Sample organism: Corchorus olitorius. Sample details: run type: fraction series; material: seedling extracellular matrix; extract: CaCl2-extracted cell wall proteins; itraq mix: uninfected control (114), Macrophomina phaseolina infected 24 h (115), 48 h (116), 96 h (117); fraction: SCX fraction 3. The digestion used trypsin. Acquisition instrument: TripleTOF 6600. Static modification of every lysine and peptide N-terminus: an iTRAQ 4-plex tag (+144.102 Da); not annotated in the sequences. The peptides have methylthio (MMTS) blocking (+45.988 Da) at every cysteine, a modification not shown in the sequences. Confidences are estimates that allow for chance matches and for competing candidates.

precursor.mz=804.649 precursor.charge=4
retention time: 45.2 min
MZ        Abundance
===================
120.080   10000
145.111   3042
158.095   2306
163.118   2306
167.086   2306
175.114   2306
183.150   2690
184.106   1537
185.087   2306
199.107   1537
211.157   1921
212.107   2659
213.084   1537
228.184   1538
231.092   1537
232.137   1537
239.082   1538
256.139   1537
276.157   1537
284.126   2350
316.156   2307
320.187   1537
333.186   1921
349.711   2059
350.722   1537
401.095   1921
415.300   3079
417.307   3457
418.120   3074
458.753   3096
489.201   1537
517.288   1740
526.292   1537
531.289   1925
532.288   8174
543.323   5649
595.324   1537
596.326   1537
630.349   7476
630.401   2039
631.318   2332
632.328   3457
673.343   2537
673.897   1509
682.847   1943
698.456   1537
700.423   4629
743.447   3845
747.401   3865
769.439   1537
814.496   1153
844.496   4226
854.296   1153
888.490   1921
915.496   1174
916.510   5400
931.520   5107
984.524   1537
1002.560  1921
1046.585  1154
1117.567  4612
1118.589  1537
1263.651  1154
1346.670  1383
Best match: KPADSEFAETFAPNCGVDASTLSPITGR
P(correct): 99%
Modifications: only the fixed ones
Elemental formula: C133[13C]6H219N35[15N]2O46S2
Calculated monoisotopic mass: 3214.5518 Da
Explained intensity: 56%
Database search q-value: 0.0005
Source protein: Ferredoxin-like protein (COLO4_21140, A0A1R3IV69)
Location: 80-107
Precursor neutral mass: 3214.567 Da
Peaks accounted for: 232.137 is y2, 333.186 is y3, 543.323 is y5, 630.349 is y6, 743.447 is y7, 844.496 is y8, 931.520 is y9, 1002.560 is y10, 1117.567 is y11, 417.307 is b1, 700.423 is b4, 916.510 is b6, 458.753 is b6^2+, 532.288 is b7^2+, 1263.651 is b9, 632.328 is b9^2+, 682.847 is b10^2+, 158.095 is y1-NH3, 316.156 is y3-NH3, 526.292 is y5-NH3, 769.439 is b5-H2O, 1346.670 is b10-H2O, 284.126 is internal PAD, 418.120 is internal PNCG, 120.080 is F immonium